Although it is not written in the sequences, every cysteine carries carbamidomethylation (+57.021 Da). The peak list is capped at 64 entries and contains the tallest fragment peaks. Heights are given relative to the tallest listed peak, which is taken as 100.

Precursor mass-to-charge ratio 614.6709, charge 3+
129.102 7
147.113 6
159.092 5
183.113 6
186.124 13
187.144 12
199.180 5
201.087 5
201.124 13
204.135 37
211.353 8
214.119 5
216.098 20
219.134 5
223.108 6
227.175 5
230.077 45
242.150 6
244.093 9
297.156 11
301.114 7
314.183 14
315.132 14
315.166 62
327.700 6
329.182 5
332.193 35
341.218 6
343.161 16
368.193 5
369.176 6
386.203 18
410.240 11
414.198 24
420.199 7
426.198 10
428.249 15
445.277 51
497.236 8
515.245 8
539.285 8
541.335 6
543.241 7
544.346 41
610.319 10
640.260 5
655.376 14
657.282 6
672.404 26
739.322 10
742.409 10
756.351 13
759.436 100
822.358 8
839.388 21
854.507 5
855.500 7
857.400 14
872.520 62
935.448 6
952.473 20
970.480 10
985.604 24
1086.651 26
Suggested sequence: GGDLAENVTILSQVLQGK (prob. 99%)
Mods: none
Theoretical neutral mass: 1840.9894 Da
Precursor mass error: +0.8 ppm
Share of listed intensity explained: 86%
Bond coverage: 15 of 17
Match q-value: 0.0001
Source protein: Anthranilate phosphoribosyltransferase (trpD, P73617)
Location: 274-291
Taxon: Synechocystis sp.
Precursor neutral mass: 1840.991 Da
Order taken from the database: G1-D3
Annotation: y1 147.113, y2 204.135, y3 332.193, y4 445.277, y5 544.346, y6 672.404, y7 759.436, y8 872.520, y9 985.604, y10 1086.651, b3 230.077, b4 343.161, b5 414.198, b6 543.241, b7 657.282, b8 756.351, b9 857.400, b10 970.480, y1-H2O 129.102, y2-H2O 186.124, y3-H2O 314.183, y3-NH3 315.166, y4-NH3 428.249, y6-NH3 655.376, y7-NH3 742.409, y8-H2O 854.507, y8-NH3 855.500, b7-NH3 640.260, b8-NH3 739.322, b9-H2O 839.388, b10-H2O 952.473, a5 386.203, a6 515.245, int. VT-H2O 183.113, int. IL-CO 199.180, int. AE 201.087, int. VT 201.124, int. NV 214.119, int. SQ 216.098, int. IL 227.175, int. LQ 242.150, int. EN 244.093, int. AEN 315.132, int. LSQ 329.182, int. QVL 341.218

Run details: The sample originates from Synechocystis sp. PCC 6803 substr. GT-I. Experimental condition: strain: PCC 6803 substrain GT-I; material: cells; medium: BG-11; setting: turbidostat photobioreactor, artificial day-night light regime, 7% CO2. For digestion, trypsin was used. Fragmentation: HCD; instrument: Q Exactive HF.